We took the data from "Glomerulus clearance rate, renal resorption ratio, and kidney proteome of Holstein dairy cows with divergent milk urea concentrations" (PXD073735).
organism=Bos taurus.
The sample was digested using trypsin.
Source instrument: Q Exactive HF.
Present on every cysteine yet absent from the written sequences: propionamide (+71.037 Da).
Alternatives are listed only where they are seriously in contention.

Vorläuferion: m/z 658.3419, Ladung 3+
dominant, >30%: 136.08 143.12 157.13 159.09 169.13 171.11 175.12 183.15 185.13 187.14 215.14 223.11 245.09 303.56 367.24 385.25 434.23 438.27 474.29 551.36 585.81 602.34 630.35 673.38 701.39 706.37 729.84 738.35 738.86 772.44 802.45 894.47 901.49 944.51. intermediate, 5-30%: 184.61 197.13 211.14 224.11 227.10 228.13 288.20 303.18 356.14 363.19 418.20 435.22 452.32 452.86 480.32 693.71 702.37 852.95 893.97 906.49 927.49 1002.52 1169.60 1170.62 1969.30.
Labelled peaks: y1 175.12, y2 288.20, y3 474.29, y4 602.34, y5 673.38, y6 772.44, y7 901.49, y8 1002.52, y12 2+ 738.35, b2 171.11, b4 385.25, y12-NH3 2+ 729.84, b4-H2O 367.24, b5-H2O 480.32, a2 143.12, Imm-W 159.09
Candidate: GLLTIPM(ox)DNTEVAQWLR
Probability: 99%
Close rivals: none
Chemical formula: C87H141N23O27S; Backbone bonds with an ion: 11 of 16; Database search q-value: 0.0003; Protein: Golgi brefeldin A resistant guanine nucleotide exchange factor 1 (GBF1, A0ABI0NXB0); Residues: 766-782; Measured neutral mass: 1972.004 Da; Residues the ladder does not order: G1-L2, L3-T4, P6-N9
Likely co-fragmented peptide: SYPILNIPEELAPVATDK [z=3] - y3 363.19, y4 434.23, y6 630.35, y7 701.39